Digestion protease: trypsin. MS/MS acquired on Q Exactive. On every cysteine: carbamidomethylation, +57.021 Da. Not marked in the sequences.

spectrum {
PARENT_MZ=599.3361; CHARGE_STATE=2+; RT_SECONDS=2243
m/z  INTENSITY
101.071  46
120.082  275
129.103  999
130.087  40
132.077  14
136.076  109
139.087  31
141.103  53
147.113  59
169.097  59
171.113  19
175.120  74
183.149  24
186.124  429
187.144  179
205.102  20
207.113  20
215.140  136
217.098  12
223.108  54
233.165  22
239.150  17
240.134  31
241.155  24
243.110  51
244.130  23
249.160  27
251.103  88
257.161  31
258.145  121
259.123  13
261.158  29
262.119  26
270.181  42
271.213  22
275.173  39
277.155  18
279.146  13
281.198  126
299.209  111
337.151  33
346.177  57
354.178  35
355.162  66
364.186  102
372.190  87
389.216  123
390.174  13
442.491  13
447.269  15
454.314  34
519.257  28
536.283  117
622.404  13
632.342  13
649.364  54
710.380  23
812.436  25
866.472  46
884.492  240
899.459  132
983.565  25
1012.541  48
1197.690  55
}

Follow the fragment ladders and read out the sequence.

The neutral mass is 1196.658 Da for the 2+ precursor at m/z 599.3361.

y series (read from the C-terminus; start 19.018, water plus a proton):
y1 147.113: +128.095 = K
y2 275.173: +128.060 = Q
y3 389.216: +114.043 = N
y4 536.283: +147.067 = F
y5 649.364: +113.081 = L/I
y6 812.436: +163.072 = Y
y7 899.459: +87.023 = S
y8 1012.541: +113.082 = L/I
End of the y ladder to MH+: 185.12 = a gap that could be G + K

b ladder as read from the N-terminus, with a proton (1.007) as the base:
b2 186.124: +185.117 = a gap that could be G + K
b3 299.209: +113.085 = L/I

Putting the steps together: [gap 185.117]LSYLFNQK. This is not a full sequence. Leu and Ile weigh the same, so both are written L.

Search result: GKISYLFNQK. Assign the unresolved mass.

185.117 = GK (calculated 185.116)
Calculated mass 1196.655 Da; observed 1196.658 Da.

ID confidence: 99%
Fragment matches:
  147.11 y1
  275.17 y2
  389.22 y3
  536.28 y4
  649.36 y5
  812.44 y6
  899.46 y7
  1012.54 y8
  186.12 b2
  299.21 b3
  129.10 y1-H2O
  130.09 y1-NH3
  257.16 y2-H2O
  258.15 y2-NH3
  372.19 y3-NH3
  519.26 y4-NH3
  632.34 y5-NH3
  169.10 b2-NH3
  281.20 b3-H2O
  271.21 a3
  223.11 int SY-CO
  233.17 int LF-CO
  243.11 int NQ
  249.16 int YL-CO
  251.10 int SY
  261.16 int LF
  262.12 int FN
  277.16 int YL
  346.18 int ISY-H2O
  364.19 int ISY
  101.07 imm Q
  120.08 imm F
  136.08 imm Y